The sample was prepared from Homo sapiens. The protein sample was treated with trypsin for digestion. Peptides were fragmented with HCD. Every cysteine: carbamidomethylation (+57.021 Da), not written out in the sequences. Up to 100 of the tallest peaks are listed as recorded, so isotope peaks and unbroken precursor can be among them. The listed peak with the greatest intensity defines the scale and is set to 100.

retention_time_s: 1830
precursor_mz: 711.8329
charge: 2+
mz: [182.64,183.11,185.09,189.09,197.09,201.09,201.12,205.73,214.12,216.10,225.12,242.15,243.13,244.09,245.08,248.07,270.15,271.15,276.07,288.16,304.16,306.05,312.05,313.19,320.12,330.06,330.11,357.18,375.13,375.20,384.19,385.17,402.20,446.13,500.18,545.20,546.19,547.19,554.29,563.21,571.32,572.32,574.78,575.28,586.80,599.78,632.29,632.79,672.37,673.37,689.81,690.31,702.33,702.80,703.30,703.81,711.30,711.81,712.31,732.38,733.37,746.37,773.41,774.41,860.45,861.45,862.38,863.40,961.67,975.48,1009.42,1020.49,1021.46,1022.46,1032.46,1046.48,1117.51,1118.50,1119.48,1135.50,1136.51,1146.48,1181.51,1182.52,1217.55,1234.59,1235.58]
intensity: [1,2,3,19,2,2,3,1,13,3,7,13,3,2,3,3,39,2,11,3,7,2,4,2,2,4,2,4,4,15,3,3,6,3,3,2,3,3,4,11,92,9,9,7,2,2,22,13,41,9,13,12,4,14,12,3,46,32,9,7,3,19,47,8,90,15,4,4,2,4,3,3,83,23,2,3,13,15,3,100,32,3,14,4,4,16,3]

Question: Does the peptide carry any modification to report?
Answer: Yes, namely deamidation on N4.

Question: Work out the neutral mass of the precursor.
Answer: First m/z − 1.00728, then × 2: 1421.651 Da.

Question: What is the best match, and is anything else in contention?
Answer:
1. STVN[+0.9840]CSTTPVAER - very high

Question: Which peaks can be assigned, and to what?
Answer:
ion	m/z
y2	304.16
y3	375.20
y5	571.32
y6	672.37
y7	773.41
y8	860.45
y9	1020.49
y10	1135.50
y11	1234.59
b2	189.09
b3	288.16
b5	563.21
y5-NH3	554.29
y10-H2O	1117.51
y11-NH3	1217.55
b3-H2O	270.15
b4-H2O	385.17
b5-H2O	545.20
b5-NH3	546.19
TV-H2O internal	183.11
AE internal	201.09
TV internal	201.12
CS internal	248.07
N[+0.9840]C internal	276.07
VN[+0.9840]C internal	375.13
b3-H2O 13C	271.15
y5 13C	572.32
y7 13C	774.41
y8 13C	861.45
y10 13C	1136.51
y11 13C	1235.58

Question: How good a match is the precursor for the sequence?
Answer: The expected m/z is 711.8301, making the error +3.9 ppm.